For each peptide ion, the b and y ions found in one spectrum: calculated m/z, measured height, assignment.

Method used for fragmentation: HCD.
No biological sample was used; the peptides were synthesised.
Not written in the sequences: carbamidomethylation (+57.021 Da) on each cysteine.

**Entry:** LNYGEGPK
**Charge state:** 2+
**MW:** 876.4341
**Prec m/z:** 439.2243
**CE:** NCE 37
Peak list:
	MZ 147.11 INT 48 y1
	MZ 228.13 INT 19 b2
	MZ 244.17 INT 62 y2
	MZ 301.19 INT 100 y3
	MZ 430.23 INT 24 y4
	MZ 487.25 INT 55 y5
	MZ 650.31 INT 52 y6
	MZ 764.36 INT 48 y7
END

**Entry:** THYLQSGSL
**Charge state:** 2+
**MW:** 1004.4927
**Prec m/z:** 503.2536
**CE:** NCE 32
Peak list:
	MZ 110.07 INT 4 imm(H)
	MZ 132.10 INT 87 y1
	MZ 219.13 INT 68 y2
	MZ 239.11 INT 92 b2
	MZ 276.16 INT 5 y3
	MZ 322.16 INT 5 b5^2
	MZ 363.19 INT 5 y4
	MZ 365.68 INT 4 b6^2
	MZ 394.19 INT 2 b7^2
	MZ 402.18 INT 100 b3
	MZ 437.71 INT 4 b8^2
	MZ 515.26 INT 54 b4
	MZ 643.32 INT 39 b5
	MZ 730.35 INT 15 b6
	MZ 787.37 INT 24 b7
	MZ 874.41 INT 23 b8
END

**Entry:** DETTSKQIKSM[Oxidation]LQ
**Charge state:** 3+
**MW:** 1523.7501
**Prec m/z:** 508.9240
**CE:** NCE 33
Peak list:
	MZ 147.08 INT 100 y1
	MZ 245.08 INT 49 b2
	MZ 260.16 INT 10 y2
	MZ 331.65 INT 1 b6^2
	MZ 346.12 INT 7 b3
	MZ 407.20 INT 1 y3
	MZ 447.17 INT 1 b4
	MZ 494.23 INT 1 y4
	MZ 496.28 INT 3 y8^2
	MZ 516.27 INT 1 b9^2
	MZ 534.20 INT 1 b5
	MZ 539.80 INT 3 y9^2
	MZ 559.79 INT 2 b10^2
	MZ 590.32 INT 6 y10^2
	MZ 622.32 INT 7 y5
	MZ 640.85 INT 17 y11^2
	MZ 662.30 INT 1 b6
	MZ 705.37 INT 1 y12^2
	MZ 735.41 INT 3 y6
	MZ 790.36 INT 3 b7
	MZ 863.47 INT 2 y7
	MZ 903.44 INT 3 b8
	MZ 1078.59 INT 1 y9
END

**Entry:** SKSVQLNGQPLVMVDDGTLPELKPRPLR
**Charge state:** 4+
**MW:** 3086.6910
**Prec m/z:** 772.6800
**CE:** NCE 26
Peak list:
	MZ 175.12 INT 4 y1
	MZ 216.13 INT 5 b2
	MZ 288.20 INT 3 y2
	MZ 402.23 INT 2 b4
	MZ 407.72 INT 2 b8^2
	MZ 440.30 INT 2 y7^2
	MZ 459.62 INT 2 y12^3
	MZ 471.75 INT 9 b9^2
	MZ 497.96 INT 2 y13^3
	MZ 520.28 INT 10 b10^2
	MZ 530.29 INT 5 b5
	MZ 536.30 INT 3 y14^3
	MZ 553.35 INT 14 y9^2
	MZ 569.32 INT 9 y15^3
	MZ 576.82 INT 17 b11^2
	MZ 609.89 INT 5 y10^2
	MZ 613.00 INT 9 y16^3
	MZ 626.36 INT 22 b12^2
	MZ 643.38 INT 6 b6
	MZ 646.03 INT 5 y17^3
	MZ 688.92 INT 41 y12^2
	MZ 691.88 INT 9 b13^2
	MZ 716.07 INT 26 y19^3
	MZ 741.41 INT 7 b14^2
	MZ 746.44 INT 37 y13^2
	MZ 757.42 INT 3 b7
	MZ 803.95 INT 100 y14^2
	MZ 853.48 INT 58 y23^3
	MZ 853.48 INT 58 y15^2
	MZ 919.00 INT 68 y16^2
	MZ 942.50 INT 27 b9
	MZ 968.54 INT 32 y17^2
	MZ 1073.61 INT 12 y19^2
	MZ 1152.64 INT 7 b11
	MZ 1251.71 INT 9 b12
END

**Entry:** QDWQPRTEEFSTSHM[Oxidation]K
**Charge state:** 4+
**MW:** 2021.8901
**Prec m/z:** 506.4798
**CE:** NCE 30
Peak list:
	MZ 147.11 INT 17 y1
	MZ 244.09 INT 3 b2
	MZ 259.62 INT 9 y4^2
	MZ 294.15 INT 19 y2
	MZ 310.15 INT 11 y5^2
	MZ 353.66 INT 15 y6^2
	MZ 427.20 INT 12 y7^2
	MZ 430.17 INT 15 b3
	MZ 431.21 INT 18 y3
	MZ 489.23 INT 100 y12^3
	MZ 518.24 INT 36 y4
	MZ 521.24 INT 3 b8^2
	MZ 531.92 INT 3 y13^3
	MZ 577.26 INT 50 b14^3
	MZ 593.94 INT 4 y14^3
	MZ 619.29 INT 37 y5
	MZ 626.27 INT 3 b15^3
	MZ 659.30 INT 4 b10^2
	MZ 684.81 INT 12 y11^2
	MZ 702.81 INT 3 b11^2
	MZ 706.32 INT 36 y6
	MZ 733.34 INT 37 y12^2
	MZ 797.37 INT 12 y13^2
	MZ 853.39 INT 8 y7
END

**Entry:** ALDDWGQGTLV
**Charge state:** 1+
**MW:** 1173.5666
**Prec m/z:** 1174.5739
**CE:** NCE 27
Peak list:
	MZ 415.18 INT 46 b4
	MZ 517.30 INT 55 y5
	MZ 574.32 INT 59 y6
	MZ 601.26 INT 79 b5
	MZ 658.28 INT 53 b6
	MZ 760.40 INT 36 y7
	MZ 786.34 INT 100 b7
	MZ 843.36 INT 53 b8
	MZ 944.41 INT 79 b9
	MZ 1057.49 INT 49 b10
END

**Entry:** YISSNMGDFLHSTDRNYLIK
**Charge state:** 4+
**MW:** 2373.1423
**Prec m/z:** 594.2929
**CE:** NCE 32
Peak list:
	MZ 147.11 INT 31 y1
	MZ 260.20 INT 19 y2
	MZ 277.15 INT 34 b2
	MZ 364.19 INT 6 b3
	MZ 555.30 INT 10 y9^2
	MZ 560.29 INT 7 y14^3
	MZ 603.97 INT 3 y15^3
	MZ 623.83 INT 27 y10^2
	MZ 641.98 INT 4 y16^3
	MZ 680.37 INT 17 y11^2
	MZ 753.91 INT 32 y12^2
	MZ 806.49 INT 7 y6
	MZ 811.42 INT 21 y13^2
	MZ 839.93 INT 100 y14^2
	MZ 905.45 INT 41 y15^2
	MZ 962.47 INT 26 y16^2
	MZ 1005.99 INT 7 y17^2
	MZ 1049.50 INT 8 y18^2
	MZ 1109.59 INT 9 y9
	MZ 1246.65 INT 7 y10
END